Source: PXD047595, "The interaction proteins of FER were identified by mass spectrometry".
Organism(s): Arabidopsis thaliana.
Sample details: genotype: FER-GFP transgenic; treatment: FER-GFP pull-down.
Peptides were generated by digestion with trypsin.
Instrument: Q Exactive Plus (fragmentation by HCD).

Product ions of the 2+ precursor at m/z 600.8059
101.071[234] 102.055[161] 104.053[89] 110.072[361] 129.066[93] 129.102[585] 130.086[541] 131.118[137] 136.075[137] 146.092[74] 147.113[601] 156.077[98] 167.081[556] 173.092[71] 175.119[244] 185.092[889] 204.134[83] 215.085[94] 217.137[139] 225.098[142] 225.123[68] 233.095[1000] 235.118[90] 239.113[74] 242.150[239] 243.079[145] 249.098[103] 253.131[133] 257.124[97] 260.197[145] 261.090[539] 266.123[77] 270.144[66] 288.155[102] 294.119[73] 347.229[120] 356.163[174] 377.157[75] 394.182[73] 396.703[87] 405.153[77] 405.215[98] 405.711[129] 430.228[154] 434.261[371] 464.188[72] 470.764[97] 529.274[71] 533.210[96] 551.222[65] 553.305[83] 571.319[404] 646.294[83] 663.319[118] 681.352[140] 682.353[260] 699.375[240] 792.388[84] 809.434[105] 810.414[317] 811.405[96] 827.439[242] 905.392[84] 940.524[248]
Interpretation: EMLQQHSSLK (confidence 99%)
PTMs: none
Monoisotopic mass: 1199.5969 Da
Precursor error: +0.3 ppm
Order not fixed by the main ion series: E1-M2
Fragment ions: y1 +K at 147.113, y2 +L at 260.197, y3 +S at 347.229, y4 +S at 434.261, y5 +H at 571.319, y6 +Q at 699.375, y7 +Q at 827.439, y8 +L at 940.524, y8++ at 470.764, b2 +EM at 261.090, y1-H2O at 129.102, y1-NH3 at 130.086, y5-H2O at 553.305, y6-NH3 at 682.353, y7-H2O at 809.434, y7-NH3 at 810.414, y7-H2O++ at 405.215, y7-NH3++ at 405.711, b2-H2O at 243.079, b3-H2O at 356.163, a1 at 102.055, a2 at 233.095, HS internal at 225.098, LQ internal at 242.150, QQ internal at 257.124, QH internal at 266.123, SSL-H2O internal at 270.144, SSL internal at 288.155, QQH internal at 394.182, immonium Q at 101.071, immonium M at 104.053, immonium H at 110.072